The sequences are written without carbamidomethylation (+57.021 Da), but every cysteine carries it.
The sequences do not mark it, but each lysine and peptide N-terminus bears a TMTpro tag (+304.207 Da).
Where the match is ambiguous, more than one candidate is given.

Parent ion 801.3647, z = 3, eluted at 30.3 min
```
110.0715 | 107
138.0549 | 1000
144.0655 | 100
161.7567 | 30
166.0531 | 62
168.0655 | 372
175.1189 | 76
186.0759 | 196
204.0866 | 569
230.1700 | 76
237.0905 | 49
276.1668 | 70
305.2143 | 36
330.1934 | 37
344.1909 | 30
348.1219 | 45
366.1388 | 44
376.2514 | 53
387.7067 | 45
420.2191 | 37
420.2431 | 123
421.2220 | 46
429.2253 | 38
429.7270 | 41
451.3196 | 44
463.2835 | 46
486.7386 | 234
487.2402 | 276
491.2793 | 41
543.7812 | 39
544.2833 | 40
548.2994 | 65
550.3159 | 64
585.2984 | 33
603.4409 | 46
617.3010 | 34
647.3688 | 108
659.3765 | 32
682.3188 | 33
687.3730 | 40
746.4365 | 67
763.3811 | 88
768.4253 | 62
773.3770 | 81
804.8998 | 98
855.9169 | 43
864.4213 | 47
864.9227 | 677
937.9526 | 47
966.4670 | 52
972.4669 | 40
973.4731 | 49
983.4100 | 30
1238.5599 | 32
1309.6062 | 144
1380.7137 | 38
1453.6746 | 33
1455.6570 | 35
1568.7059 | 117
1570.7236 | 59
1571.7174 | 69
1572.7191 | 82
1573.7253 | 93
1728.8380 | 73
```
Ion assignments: 138.0549 -> oxonium HexNAc fragment | 144.0655 -> oxonium HexNAc fragment | 168.0655 -> oxonium HexNAc-2H2O | 175.1189 -> y1 | 186.0759 -> oxonium HexNAc-H2O | 204.0866 -> oxonium HexNAc | 276.1668 -> y2 | 305.2143 -> intact tag | 366.1388 -> oxonium HexHexNAc | 420.2431 -> b1 | 463.2835 -> a2 | 491.2793 -> b2 | 548.2994 -> b3 | 647.3688 -> b4 | 746.4365 -> b5 | 763.3811 -> Y0++ | 864.9227 -> Y1++ | 937.9526 -> Y1+Fuc++ | 966.4670 -> Y2++ | 1728.8380 -> Y1
Top hit: DAGVVCTN[Glycan:HexNAc2Hex2Fuc1]ETR, 0.90
Elemental formula: C89[13C]7H161N19[15N]2O47S | Theoretical neutral mass: 2401.0750 Da | Bonds covered: 7 of 10 | From protein: Galectin-3-binding protein (LGALS3BP, Q08380) | Position in protein: 118-128 | Measured neutral mass: 2401.072 Da | Order not fixed by the main ion series: C6-E9

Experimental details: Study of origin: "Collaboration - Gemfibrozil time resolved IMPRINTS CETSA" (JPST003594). Organism: Homo sapiens. Conditions of this sample: strain: PC3; fraction: 18. The peptides result from digestion with trypsin. Spectra were acquired by HCD fragmentation; the instrument was Q Exactive.